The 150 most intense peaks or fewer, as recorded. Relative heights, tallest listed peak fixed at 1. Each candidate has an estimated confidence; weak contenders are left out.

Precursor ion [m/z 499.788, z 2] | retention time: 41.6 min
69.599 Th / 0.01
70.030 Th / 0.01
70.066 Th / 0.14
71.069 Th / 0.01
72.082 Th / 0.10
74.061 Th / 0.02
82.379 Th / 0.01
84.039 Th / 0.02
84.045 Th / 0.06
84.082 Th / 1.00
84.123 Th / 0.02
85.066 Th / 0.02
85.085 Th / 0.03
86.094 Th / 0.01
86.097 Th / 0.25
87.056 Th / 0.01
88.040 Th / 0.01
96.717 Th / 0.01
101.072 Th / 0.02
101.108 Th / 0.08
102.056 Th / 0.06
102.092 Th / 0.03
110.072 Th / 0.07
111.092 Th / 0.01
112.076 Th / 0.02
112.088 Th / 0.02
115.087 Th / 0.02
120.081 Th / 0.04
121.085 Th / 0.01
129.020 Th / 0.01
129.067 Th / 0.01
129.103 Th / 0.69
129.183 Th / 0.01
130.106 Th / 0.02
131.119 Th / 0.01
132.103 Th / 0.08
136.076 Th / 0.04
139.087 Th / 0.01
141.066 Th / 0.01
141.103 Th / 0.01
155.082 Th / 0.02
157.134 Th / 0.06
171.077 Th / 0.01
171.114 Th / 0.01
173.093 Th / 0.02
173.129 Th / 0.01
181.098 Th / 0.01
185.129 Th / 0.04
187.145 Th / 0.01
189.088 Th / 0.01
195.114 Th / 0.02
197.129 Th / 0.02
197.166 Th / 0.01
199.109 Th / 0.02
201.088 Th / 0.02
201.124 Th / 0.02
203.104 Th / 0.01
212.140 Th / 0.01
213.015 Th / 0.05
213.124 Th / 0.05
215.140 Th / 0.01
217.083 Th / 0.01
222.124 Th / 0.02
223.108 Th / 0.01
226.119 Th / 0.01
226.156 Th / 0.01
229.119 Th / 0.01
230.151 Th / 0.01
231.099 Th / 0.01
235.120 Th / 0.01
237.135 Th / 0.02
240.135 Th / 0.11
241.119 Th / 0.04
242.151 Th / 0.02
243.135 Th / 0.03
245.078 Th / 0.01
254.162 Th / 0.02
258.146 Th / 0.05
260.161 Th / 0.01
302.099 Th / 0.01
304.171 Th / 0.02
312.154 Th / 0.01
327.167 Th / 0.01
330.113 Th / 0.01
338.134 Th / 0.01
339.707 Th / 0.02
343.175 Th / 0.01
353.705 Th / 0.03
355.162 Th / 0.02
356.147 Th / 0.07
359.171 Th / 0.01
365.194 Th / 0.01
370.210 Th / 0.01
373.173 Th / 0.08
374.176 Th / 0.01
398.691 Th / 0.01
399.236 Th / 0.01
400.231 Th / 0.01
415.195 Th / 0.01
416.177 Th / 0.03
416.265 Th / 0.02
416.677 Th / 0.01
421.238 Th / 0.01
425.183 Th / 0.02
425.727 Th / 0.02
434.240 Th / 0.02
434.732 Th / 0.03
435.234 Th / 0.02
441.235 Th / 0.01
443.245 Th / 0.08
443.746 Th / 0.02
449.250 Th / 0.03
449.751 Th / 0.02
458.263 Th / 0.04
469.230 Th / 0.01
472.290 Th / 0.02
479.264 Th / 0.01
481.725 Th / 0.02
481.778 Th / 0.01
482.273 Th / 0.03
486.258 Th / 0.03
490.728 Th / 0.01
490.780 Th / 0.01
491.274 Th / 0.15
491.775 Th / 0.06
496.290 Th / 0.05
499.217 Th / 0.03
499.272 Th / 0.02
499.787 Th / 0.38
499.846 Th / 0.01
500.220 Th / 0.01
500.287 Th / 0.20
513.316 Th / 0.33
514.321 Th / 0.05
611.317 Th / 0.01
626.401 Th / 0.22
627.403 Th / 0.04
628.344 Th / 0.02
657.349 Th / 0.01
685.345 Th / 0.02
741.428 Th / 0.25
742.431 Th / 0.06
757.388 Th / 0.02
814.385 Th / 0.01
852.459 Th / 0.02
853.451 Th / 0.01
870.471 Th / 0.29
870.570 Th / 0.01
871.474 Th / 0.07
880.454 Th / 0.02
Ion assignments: 132.103 is y1+ | 260.161 is y2+ | 416.265 is y3+ | 513.316 is y4+ | 626.401 is y5+ | 741.428 is y6+ | 870.471 is y7+ | 258.146 is b2+ | 373.173 is b3+ | 486.258 is b4+ | 370.210 is b6++ | 434.240 is b7++ | 242.151 is y2-H2O+ | 243.135 is y2-NH3+ | 399.236 is y3-NH3+ | 496.290 is y4-NH3+ | 852.459 is y7-H2O+ | 853.451 is y7-NH3+ | 240.135 is b2-H2O+ | 241.119 is b2-NH3+ | 355.162 is b3-H2O+ | 356.147 is b3-NH3+ | 469.230 is b4-NH3+ | 235.120 is b4-NH3++ | 425.727 is b7-NH3++ | 101.108 is a1+ | 230.151 is a2+ | 458.263 is a4+ | 490.780 is precursor-H2O++ | 491.274 is precursor-NH3++ | 499.787 is precursor++ | 201.124 is int. DI-CO | 217.083 is int. ED-CO | 229.119 is int. DI | 245.078 is int. ED | 254.162 is int. PR | 482.273 is int. DIPR | 70.066 is imm. P | 84.045 is imm. E-H2O | 84.082 is imm. K-NH3 | 86.097 is imm. L/I | 88.040 is imm. D | 101.072 is imm. Q | 102.056 is imm. E | 112.088 is imm. R-NH3 | 71.069 is imm. P 13C | 85.085 is imm. K-NH3 13C | 374.176 is b3+ 13C | 491.775 is precursor-NH3++ 13C | 500.287 is precursor++ 13C | 514.321 is y4+ 13C | 627.403 is y5+ 13C | 742.431 is y6+ 13C | 871.474 is y7+ 13C
Proposed peptides:
- KEDIPRQL [almost certain]
Modified residues: none
Formula: C43H75N13O14
Calculated monoisotopic mass: 997.5556 Da
Share of listed intensity explained: 65%
Protein match: Translocating chain-associated membrane protein 1 (TRAM1, Q15629)
Location: 190-197
Taxon: Homo sapiens
Neutral mass: 997.561 Da

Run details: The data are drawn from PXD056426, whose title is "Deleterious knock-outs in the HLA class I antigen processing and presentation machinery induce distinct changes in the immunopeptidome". Source organism: Homo sapiens. HLA-I complexes immunoprecipitated with cross-linked W6/32 antibody from 10^8 cells, C18 desalting, iRT spike-in; Easy-nLC 1200 with 450 mm C18 column, 120 min gradient, Q Exactive HF-X, DDA Top20 and DIA. The sample: strain: HAP1; material: cultured cells; extract: HLA class I immunopeptides (W6/32 immunoprecipitation). Digestion protocol: none (no protease). Spectra were acquired by HCD fragmentation.